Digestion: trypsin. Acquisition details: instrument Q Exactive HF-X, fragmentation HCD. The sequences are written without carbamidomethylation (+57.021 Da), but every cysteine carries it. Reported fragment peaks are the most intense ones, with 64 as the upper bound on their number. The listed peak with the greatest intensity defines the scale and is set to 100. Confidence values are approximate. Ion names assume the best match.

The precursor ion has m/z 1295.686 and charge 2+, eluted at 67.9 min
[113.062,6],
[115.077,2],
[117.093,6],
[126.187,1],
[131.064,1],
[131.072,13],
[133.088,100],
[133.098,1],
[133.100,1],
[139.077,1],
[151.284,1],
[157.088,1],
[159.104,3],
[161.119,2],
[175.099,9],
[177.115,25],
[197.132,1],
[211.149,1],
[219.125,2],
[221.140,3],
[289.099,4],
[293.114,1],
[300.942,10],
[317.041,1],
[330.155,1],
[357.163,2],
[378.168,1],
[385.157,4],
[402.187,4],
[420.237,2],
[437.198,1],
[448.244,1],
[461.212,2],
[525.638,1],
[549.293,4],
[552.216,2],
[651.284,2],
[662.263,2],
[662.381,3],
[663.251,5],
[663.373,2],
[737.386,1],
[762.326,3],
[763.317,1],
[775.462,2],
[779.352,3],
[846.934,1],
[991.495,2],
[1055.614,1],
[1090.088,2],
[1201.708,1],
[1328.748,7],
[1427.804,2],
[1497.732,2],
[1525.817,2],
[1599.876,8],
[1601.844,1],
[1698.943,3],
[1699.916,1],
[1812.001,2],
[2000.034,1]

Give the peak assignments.
- b2, 289.099
- int. YDV, 378.168
- b3-NH3, 385.157
- b3, 402.187
- y4, 448.244
- y5, 549.293
- int. CIYD, 552.216
- b5-H2O, 662.263
- y6, 662.381
- b5-NH3, 663.251
- b6-NH3, 762.326
- y7, 775.462
- b6, 779.352
- b8, 991.495
- y12, 1328.748
- y13, 1427.804
- y14-NH3, 1525.817
- y15, 1599.876
- y16, 1698.943
- y17, 1812.001

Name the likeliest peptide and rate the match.
QCIYDVLVGDVPLEDVIITSDVK (0.99)

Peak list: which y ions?
y4, y5, y6, y7, y12, y13, y15, y16 and y17.